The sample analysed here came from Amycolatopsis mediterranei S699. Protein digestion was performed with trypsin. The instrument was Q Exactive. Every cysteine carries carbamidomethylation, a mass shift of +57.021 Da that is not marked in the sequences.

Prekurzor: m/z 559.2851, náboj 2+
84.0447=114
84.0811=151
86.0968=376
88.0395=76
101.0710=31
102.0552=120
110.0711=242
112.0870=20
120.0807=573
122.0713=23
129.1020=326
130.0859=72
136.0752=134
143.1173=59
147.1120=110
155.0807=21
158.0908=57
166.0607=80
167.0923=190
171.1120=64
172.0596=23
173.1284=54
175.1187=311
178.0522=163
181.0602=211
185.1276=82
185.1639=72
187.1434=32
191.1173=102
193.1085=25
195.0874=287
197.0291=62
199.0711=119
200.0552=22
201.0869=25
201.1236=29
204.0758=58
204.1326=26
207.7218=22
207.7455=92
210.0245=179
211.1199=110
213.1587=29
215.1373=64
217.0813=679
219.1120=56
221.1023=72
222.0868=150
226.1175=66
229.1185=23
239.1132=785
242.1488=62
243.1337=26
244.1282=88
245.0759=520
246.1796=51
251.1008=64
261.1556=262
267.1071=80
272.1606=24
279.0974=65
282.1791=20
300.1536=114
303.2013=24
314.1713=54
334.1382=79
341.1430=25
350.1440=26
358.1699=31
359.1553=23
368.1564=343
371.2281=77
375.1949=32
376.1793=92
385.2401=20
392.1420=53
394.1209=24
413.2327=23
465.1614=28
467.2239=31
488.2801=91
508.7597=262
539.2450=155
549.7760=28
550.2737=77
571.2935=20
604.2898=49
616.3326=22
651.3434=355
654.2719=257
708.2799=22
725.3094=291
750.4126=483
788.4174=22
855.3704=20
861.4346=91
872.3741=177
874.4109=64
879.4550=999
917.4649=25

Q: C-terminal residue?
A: Arginine, written R.

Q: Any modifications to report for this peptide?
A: No.

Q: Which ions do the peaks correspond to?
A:
84.0447 → immonium E-H2O
86.0968 → immonium L/I
102.0552 → immonium E
110.0711 → immonium H
112.0870 → immonium R-NH3
136.0752 → immonium Y
158.0908 → y1-NH3
175.1187 → y1
211.1199 → a2
221.1023 → b2-H2O
239.1132 → b2
314.1713 → int LAE
350.1440 → b3-H2O
358.1699 → y3-NH3
368.1564 → b3
375.1949 → y3
467.2239 → b4
488.2801 → y4
508.7597 → y8++
550.2737 → p-H2O++
651.3434 → y5
750.4126 → y6
879.4550 → y7

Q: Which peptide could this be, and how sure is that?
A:
1. THEVYLAER (very strong)
Probable co-eluting peptide: DEFADYDNK, 2+, precursor 558.73. Ions: y1 147.1120, b2 245.0759, y2 261.1556, y3 376.1793, b3 392.1420, y4 539.2450, y5 654.2719, y6 725.3094, y7 872.3741